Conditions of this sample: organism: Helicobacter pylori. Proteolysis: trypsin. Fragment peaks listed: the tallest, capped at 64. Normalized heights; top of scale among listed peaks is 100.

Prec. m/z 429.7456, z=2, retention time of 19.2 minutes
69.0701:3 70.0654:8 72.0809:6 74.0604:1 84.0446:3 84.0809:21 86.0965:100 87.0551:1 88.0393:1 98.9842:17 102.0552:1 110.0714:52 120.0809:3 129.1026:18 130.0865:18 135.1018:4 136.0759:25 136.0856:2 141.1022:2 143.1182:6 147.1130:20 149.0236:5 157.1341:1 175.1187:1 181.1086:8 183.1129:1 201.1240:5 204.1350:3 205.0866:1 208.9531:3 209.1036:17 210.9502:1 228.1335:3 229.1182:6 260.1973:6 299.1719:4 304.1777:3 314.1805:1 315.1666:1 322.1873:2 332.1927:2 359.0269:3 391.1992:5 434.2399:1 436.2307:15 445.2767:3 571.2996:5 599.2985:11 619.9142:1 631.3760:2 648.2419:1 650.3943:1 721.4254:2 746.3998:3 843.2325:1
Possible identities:
- HALNYLK | 99%
Modifications: none
Chemical formula: C40H63N11O10
Precursor mass error: +0.8 ppm
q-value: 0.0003
Precursor neutral mass: 857.477 Da
Residues the ladder does not order: none
Explained peaks:
69.0701 3 ?
70.0654 8 ?
72.0809 6 ?
74.0604 1 ?
84.0446 3 ?
84.0809 21 imm. K-NH3
86.0965 100 imm. L/I
87.0551 1 imm. N
88.0393 1 ?
98.9842 17 ?
102.0552 1 ?
110.0714 52 imm. H
120.0809 3 ?
129.1026 18 y1-H2O
130.0865 18 y1-NH3
135.1018 4 ?
136.0759 25 imm. Y
136.0856 2 ?
141.1022 2 ?
143.1182 6 ?
147.1130 20 y1
149.0236 5 ?
157.1341 1 ?
175.1187 1 ?
181.1086 8 a2
183.1129 1 ?
201.1240 5 ?
204.1350 3 ?
205.0866 1 ?
208.9531 3 ?
209.1036 17 b2
210.9502 1 ?
228.1335 3 internal LN
229.1182 6 ?
260.1973 6 y2
299.1719 4 internal ALN
304.1777 3 b3-H2O
314.1805 1 ?
315.1666 1 ?
322.1873 2 b3
332.1927 2 ?
359.0269 3 ?
391.1992 5 internal LNY
434.2399 1 ?
436.2307 15 b4
445.2767 3 ?
571.2996 5 a5
599.2985 11 b5
619.9142 1 ?
631.3760 2 ?
648.2419 1 ?
650.3943 1 y5
721.4254 2 y6
746.3998 3 ?
843.2325 1 ?